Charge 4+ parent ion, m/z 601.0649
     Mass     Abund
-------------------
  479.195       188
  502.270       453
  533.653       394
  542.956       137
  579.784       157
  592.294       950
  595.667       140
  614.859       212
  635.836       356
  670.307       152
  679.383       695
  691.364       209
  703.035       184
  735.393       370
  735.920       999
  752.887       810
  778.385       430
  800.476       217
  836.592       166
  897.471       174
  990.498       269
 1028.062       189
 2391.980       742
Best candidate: TPPKDSTGIPHILEHSVLC(cam)GSR (high, 90%)
Precursor error: +3.5 ppm
Matched intensity: 54%
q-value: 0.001
Measured neutral mass: 2400.230 Da
Fragment annotation:
y4+: 479.20
y13+++: 502.27
y5+: 592.29
y11++: 635.84
b13++: 679.38
y6+: 691.36
b14-NH3++: 735.39
y13++: 752.89
y7+: 778.39
b9+: 897.47

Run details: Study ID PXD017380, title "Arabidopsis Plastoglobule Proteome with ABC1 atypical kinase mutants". The sample was sourced from Arabidopsis thaliana. Sample conditions: strain: Col-0; time: 2.5 weeks growth; medium: soil, 16 hour photoperiod. The enzyme used for digestion was trypsin. The experiment used Q Exactive as its mass spectrometer.